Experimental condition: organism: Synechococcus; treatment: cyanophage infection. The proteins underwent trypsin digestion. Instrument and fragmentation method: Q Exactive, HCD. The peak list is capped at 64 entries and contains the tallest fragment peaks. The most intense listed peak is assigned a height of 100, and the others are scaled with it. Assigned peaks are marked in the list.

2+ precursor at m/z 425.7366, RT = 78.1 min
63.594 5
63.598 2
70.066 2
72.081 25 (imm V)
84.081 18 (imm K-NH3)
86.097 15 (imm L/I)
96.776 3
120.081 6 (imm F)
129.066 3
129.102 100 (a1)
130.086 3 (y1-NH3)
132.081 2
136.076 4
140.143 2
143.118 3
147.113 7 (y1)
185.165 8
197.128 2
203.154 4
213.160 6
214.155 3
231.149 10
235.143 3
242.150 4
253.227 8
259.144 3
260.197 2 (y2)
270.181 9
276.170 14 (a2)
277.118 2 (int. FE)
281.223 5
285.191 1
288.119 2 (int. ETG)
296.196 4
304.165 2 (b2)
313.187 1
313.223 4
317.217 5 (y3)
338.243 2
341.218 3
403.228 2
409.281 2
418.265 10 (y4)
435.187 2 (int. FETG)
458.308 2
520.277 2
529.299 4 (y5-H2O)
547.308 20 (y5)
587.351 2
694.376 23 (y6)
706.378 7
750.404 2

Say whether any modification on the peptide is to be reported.
Yes, carbamidomethylation on the N-terminus.

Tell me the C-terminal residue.
K = lysine.

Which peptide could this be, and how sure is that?
(cam)-VFETGIK (0.85)

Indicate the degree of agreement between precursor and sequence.
The theoretical value, m/z 425.7371, yields a relative error of -1.1 ppm.

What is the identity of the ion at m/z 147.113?
m/z: 147.113 | Ion: y1 | Description: the last residue (K), charge 1+

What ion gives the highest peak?
The signal at m/z 129.102 corresponds to a1, namely the first residue (V), charge 1+, minus CO.